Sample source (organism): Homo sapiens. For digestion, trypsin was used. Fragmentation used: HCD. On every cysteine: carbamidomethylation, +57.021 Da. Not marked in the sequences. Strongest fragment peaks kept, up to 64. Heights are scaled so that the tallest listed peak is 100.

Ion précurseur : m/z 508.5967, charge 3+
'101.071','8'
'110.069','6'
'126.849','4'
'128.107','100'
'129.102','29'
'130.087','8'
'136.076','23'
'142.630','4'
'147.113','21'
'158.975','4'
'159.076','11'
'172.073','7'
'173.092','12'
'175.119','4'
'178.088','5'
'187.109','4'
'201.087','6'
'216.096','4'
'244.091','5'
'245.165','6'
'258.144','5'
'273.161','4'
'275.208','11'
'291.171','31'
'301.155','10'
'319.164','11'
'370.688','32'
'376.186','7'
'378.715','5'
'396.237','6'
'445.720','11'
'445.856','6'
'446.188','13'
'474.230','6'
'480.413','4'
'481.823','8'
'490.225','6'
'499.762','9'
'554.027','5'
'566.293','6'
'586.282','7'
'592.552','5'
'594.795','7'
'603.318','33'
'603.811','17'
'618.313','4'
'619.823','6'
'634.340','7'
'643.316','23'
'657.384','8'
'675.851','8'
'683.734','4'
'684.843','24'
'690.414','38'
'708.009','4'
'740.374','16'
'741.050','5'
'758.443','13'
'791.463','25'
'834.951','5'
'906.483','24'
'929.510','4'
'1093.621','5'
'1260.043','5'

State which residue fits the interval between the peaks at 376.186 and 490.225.
The separation is 114.039, consistent with asparagine (N) at residue mass 114.043.

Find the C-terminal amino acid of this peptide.
K, that is, lysine.

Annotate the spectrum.
y_1 (147.11); y_2 (275.21); y_6 (690.41); y_7 (791.46); y_7^2 (396.24); y_8 (906.48); y_11^2 (603.32); y_12^2 (684.84); b_2 (319.16); b_3 (376.19); b_4 (490.23); y_1-H2O (129.10); y_1-NH3 (130.09); y_10-NH3^2 (566.29); y_11-NH3^2 (594.80); b_2-H2O (301.16); a_1 (128.11); a_2 (291.17); internal GN (172.07); internal SQ (216.10); internal QD (244.09); Imm-Q (101.07); Imm-Y (136.08)

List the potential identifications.
#1 [Acetyl]-IYGNQDTSSQLKK [99%]

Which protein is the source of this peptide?
Inter-alpha-trypsin inhibitor heavy chain H2 (ITIH2, P19823), residues 476 to 488.

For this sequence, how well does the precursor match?
The m/z calculates to 508.5949, so the error is +3.6 ppm.

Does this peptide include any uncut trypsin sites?
The peptide has 1, after K12.

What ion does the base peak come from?
The ion a_1 accounts for m/z 128.107: the first residue (I), charge 1+, minus CO.